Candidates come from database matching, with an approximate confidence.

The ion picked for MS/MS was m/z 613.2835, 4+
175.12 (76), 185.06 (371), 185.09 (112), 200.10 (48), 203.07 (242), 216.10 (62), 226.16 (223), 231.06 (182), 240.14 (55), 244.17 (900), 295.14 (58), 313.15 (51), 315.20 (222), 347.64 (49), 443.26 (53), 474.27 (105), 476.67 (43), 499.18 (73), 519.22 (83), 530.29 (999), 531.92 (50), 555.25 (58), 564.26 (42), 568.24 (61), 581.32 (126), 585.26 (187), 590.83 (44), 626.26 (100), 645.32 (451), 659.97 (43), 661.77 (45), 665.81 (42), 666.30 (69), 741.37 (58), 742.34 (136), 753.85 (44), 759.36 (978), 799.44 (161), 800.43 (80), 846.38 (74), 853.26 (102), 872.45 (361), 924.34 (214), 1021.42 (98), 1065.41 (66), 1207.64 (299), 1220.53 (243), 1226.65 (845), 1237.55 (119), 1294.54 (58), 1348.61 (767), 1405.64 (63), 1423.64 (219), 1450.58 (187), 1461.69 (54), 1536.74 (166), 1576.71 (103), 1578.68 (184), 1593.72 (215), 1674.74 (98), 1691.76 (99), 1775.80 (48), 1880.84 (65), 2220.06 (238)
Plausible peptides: unknown

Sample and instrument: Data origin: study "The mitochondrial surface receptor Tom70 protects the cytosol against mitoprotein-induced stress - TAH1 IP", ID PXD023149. Source organism: Saccharomyces cerevisiae. Experimental condition: material: cell lysate; extract: GFP-Trap immunoprecipitate. enzyme=trypsin. For these measurements the instrument was Q Exactive HF. Note that fragments of known charge are reported as if singly charged.